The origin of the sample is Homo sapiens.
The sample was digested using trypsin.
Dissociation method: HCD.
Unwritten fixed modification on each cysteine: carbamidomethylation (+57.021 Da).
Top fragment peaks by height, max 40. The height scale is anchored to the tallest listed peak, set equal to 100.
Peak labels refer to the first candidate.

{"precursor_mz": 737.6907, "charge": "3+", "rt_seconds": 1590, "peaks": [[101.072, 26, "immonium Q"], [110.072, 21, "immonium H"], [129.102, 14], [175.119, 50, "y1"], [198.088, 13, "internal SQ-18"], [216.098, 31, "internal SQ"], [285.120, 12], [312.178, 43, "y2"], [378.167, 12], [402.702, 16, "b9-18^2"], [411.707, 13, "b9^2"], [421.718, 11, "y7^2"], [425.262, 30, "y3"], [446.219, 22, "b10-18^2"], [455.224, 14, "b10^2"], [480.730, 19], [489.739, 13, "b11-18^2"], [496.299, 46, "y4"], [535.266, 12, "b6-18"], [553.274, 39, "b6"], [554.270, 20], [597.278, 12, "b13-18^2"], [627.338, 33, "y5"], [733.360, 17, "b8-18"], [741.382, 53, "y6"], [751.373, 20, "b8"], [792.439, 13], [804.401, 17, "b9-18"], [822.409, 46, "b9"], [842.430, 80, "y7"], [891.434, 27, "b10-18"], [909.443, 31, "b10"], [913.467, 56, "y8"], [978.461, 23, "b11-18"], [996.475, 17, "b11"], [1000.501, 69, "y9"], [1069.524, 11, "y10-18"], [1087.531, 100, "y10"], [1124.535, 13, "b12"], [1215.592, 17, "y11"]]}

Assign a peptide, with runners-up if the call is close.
{"LGTHGSPTASSQSSATNMAIHR": 0.99}

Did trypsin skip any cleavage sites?
Count: 0.

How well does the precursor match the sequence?
Compared with the calculated m/z (737.6906), the error amounts to +0.2 ppm.